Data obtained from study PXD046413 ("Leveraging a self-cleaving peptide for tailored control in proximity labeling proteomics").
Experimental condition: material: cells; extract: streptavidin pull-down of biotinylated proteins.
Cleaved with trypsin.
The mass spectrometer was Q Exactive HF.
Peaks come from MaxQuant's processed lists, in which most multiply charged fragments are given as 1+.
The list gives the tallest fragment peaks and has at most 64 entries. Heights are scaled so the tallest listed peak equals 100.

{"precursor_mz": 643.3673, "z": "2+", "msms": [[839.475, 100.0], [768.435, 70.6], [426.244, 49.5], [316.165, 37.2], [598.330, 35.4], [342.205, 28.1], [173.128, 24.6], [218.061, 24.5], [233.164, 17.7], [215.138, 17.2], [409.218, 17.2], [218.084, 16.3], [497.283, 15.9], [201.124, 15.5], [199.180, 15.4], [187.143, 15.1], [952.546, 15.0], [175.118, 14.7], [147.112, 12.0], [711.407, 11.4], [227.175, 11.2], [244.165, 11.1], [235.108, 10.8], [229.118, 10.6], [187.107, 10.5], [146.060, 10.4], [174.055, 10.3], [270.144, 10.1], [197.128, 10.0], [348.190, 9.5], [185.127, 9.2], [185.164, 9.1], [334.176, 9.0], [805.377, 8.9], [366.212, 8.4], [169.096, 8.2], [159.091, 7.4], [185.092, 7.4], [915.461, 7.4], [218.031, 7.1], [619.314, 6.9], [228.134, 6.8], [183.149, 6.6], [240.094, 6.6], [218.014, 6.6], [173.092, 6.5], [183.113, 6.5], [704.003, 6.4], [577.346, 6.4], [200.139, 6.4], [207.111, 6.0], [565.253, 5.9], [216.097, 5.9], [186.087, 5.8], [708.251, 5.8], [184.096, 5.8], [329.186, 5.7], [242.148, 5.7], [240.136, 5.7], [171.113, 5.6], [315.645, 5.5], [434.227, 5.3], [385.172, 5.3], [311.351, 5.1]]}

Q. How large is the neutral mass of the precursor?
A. Mass (neutral) 1284.720 Da, computed as (m/z − 1.00728) × 2.

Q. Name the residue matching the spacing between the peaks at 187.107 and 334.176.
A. Subtraction gives 147.069, which matches the residue mass of phenylalanine (F) (147.068).

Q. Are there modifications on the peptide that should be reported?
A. No modifications to list.

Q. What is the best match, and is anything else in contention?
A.
1) VSFIAGLTAPPGR (prob. 0.99)

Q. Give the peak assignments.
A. 169.10 b2-H2O, 171.11 internal-GL, 173.09 internal-TA, 175.12 y1, 185.13 internal-IA, 187.11 b2, 187.14 internal-LT-CO, 197.13 internal-LT-H2O, 207.11 internal-SF-CO, 215.14 internal-LT, 235.11 internal-SF, 242.15 internal-IAG, 270.14 internal-TAP, 316.17 b3-H2O, 334.18 b3, 348.19 internal-SFI, 409.22 y4-NH3, 426.24 y4, 497.28 y5, 598.33 y6, 711.41 y7, 768.44 y8, 839.48 y9, 952.55 y10

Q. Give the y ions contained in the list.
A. y1, y4, y5, y6, y7, y8, y9 and y10.

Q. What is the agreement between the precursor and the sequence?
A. The computed m/z is 643.3668; the error is therefore +0.8 ppm.

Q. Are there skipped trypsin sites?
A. No site was missed.

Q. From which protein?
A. Succinate--CoA ligase [ADP/GDP-forming] subunit alpha, mitochondrial (SUCLG1, P53597), residues 283 to 295.